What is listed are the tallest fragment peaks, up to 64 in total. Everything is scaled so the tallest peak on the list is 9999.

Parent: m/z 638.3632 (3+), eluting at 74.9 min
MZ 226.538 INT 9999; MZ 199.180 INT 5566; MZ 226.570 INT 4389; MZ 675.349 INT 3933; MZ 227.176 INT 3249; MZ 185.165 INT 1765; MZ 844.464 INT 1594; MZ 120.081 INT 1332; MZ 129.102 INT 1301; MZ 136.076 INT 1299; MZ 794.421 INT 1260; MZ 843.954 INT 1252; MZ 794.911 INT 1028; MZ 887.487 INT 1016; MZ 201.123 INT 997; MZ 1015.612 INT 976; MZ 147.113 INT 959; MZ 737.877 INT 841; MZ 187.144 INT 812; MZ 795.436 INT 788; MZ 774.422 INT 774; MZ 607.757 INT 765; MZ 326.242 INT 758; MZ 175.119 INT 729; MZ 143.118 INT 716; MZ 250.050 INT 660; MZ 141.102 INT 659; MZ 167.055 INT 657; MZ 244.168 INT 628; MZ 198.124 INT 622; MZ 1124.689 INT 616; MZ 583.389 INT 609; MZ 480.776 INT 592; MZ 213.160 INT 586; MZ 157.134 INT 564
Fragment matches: 147.113 y(1) +K | 675.349 y(6) | 774.422 y(7) +V | 887.487 y(8) +L | 1015.612 y(9) +K | 737.877 y(14)++ | 794.421 y(15)++ +L | 843.954 y(16)++ +V | 227.176 b(2) +IL | 326.242 b(3) +V | 583.389 b(6) +LSG | 129.102 y(1)-H2O | 199.180 a(2)
Putative peptide: ILVLSGAEDKLVPWSASK (almost certain)
Mods: none
Molecular formula: C88H145N21O26
Calculated mass: 1912.0670 Da
Explained intensity: 41%
Cleavages seen: 9 of 17
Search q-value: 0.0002
Source protein: Alpha/beta-hydrolase (FOMPIDRAFT_1135699, S8EVL3)
Measured neutral mass: 1912.068 Da

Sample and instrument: Sample from Fomitopsis pinicola. Protein cleavage by trypsin. The instrument in this experiment was Orbitrap Exploris 480.